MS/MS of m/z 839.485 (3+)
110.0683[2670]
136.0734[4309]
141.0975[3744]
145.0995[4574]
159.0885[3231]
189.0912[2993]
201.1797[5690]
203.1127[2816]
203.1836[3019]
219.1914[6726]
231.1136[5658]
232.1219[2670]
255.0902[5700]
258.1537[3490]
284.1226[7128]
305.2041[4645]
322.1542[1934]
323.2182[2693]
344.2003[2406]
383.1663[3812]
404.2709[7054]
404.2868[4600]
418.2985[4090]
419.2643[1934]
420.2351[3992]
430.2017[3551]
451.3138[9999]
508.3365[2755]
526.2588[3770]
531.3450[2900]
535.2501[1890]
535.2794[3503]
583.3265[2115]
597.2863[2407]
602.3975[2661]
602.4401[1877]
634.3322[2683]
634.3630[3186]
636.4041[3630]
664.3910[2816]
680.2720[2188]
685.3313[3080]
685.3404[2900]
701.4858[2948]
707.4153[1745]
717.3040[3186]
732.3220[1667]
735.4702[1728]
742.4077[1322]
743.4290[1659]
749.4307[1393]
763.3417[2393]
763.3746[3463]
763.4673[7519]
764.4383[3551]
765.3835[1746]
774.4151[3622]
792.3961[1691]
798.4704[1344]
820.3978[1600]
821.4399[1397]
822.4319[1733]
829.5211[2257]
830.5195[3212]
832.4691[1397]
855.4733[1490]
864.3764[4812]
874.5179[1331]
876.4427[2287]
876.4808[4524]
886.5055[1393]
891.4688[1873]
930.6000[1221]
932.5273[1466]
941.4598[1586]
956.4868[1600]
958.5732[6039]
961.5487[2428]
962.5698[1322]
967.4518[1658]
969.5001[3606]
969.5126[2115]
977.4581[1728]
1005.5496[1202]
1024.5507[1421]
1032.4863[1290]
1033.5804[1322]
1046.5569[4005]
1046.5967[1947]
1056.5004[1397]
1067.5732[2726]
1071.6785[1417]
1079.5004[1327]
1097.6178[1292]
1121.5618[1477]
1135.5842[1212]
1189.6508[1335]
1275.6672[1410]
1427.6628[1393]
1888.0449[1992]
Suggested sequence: [+304.2054]-LLAVEQLLEQNPDLQGK[+304.2054]
Confidence: good, 90%
Close rivals: none
Calculated mass: 2515.4471 Da; Bonds covered: 9 of 16; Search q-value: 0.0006; Measured neutral mass: 2515.433 Da; Order taken from the database: L2-V4, L8-N11, P12-L14
Interpreted peaks: 451.3138 y1, 508.3365 y2, 636.4041 y3, 961.5487 y6, 418.2985 b1, 701.4858 b4, 830.5195 b5, 958.5732 b6, 1071.6785 b7

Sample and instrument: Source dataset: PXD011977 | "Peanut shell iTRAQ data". The biological source of the sample is Arachis hypogaea. Sample conditions: run type: fraction series; material: shell; extract: high-pH reversed-phase peptide fraction; itraq channels: mixed treatment conditions. For digestion, trypsin was used. Acquired on TripleTOF 5600.